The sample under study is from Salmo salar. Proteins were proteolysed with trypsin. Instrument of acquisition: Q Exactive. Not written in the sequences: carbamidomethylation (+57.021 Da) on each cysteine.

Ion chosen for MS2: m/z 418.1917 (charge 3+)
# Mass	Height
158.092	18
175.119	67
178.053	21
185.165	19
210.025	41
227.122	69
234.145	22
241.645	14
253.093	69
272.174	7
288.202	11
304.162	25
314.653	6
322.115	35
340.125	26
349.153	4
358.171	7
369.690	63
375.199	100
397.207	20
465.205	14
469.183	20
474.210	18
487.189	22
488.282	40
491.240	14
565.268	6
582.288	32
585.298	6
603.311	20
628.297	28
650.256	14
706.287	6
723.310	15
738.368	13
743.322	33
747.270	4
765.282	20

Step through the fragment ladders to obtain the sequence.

Precursor m/z 418.1917, charge 3+, neutral mass 1251.553 Da.

From the C-terminus, the y series, with water plus one proton (19.018) as its origin:
y1 175.119: +156.101 = R
y2 304.162: +129.043 = E
y3 375.199: +71.037 = A
y4 488.282: +113.083 = L/I
y5 603.311: +115.029 = D
Remainder from the last y ion to MH+: 649.25 = an unassigned stretch

b fragments, read from the N-terminus, starting with one proton (1.007):
b2 253.093: +252.086 = possibly D + H
b3 340.125: +87.032 = S
b4 487.189: +147.064 = F
b5 650.256: +163.067 = Y
b6 765.282: +115.026 = D

Together the steps give {252.086}SFYDLAER, with each open stretch written as its mass. L is written for L/I.

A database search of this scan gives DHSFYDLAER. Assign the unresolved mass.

252.086: DH, 252.086 by calculation
The peptide's calculated mass is 1251.552 Da.

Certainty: 99%
Assignments: 175.119 y_1 | 304.162 y_2 | 375.199 y_3 | 488.282 y_4 | 603.311 y_5 | 253.093 b_2 | 340.125 b_3 | 487.189 b_4 | 650.256 b_5 | 765.282 b_6 | 158.092 y_1-NH3 | 358.171 y_3-NH3 | 585.298 y_5-H2O | 322.115 b_3-H2O | 469.183 b_4-H2O | 747.270 b_6-H2O